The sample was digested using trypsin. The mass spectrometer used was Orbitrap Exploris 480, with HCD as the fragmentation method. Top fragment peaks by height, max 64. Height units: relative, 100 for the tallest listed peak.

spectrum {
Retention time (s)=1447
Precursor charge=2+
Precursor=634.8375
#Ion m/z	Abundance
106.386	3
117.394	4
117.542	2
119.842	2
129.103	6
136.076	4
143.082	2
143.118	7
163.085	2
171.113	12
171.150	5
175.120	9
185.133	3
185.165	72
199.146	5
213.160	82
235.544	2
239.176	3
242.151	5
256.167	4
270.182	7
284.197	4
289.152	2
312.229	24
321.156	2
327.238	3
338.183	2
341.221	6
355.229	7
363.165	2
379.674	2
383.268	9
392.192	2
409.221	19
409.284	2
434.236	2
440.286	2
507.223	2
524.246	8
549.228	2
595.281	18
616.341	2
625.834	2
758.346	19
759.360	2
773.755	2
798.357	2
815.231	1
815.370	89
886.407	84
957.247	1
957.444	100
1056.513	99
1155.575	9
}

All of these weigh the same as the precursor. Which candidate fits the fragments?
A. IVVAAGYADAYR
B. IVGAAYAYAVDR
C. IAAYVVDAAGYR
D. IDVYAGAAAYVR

A
Count the b and y ions that match: 15 for A, 6 for B, 4 for C and 2 for D.

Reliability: 0.99
Annotation: imm Y 136.08 | int(AA) 143.08 | int(VA-CO) 143.12 | int(VA) 171.11 | int(VV-CO) 171.15 | y1 175.12 | a2 185.17 | int(VV) 199.15 | b2 213.16 | int(VAA) 242.15 | int(VVA) 270.18 | b3 312.23 | y2-NH3 321.16 | y2 338.18 | int(VVAA) 341.22 | int(AAGY) 363.17 | y6(2+) 379.67 | b4 383.27 | y3-NH3 392.19 | y3 409.22 | y4-NH3 507.22 | y4 524.25 | y5 595.28 | parent-H2O(2+) 625.83 | y6 758.35 | y7 815.37 | y8 886.41 | y9 957.44 | y10 1056.51 | y11 1155.58